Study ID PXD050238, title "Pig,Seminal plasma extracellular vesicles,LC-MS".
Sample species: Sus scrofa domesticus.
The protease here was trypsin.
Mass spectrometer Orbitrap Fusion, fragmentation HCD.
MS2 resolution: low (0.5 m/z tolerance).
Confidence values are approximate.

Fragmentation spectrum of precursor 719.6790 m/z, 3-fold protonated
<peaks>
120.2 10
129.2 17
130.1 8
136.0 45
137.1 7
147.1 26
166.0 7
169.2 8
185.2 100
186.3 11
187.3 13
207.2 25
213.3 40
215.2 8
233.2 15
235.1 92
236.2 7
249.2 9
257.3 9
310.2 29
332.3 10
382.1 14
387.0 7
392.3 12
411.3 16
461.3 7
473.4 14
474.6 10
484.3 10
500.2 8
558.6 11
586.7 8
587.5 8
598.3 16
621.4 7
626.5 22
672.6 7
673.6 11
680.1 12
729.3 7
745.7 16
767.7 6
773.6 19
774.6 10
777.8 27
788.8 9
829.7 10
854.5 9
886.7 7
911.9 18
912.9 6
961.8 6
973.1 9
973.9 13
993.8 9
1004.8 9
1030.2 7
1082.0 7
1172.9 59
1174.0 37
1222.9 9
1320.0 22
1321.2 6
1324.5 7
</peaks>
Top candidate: VLFEDPHFPATDDSLYYK
Certainty: almost certain, 99%
Precursor error: +2.3 ppm | Intensity explained: 44% | Bond coverage: 8 of 17 | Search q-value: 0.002 | Measured neutral mass: 2156.015 Da | Order taken from the database: V1-L2, F3-P6, H7-F8, P9-A10, T11-D13, S14-L15
Peaks accounted for: y1 at 147.1, y2 at 310.2, y3 at 473.4, y5 at 673.6, y8 at 1004.8, y10 at 1172.9, y12^2+ at 729.3, y16^2+ at 973.1, b2 at 213.3, y1-H2O at 129.2, a2 at 185.2, a3 at 332.3, y10^2+ or y4 at 586.7, y13^2+ or b14-H2O^2+ at 777.8, immonium F at 120.2, immonium Y at 136.0, y10 13C at 1174.0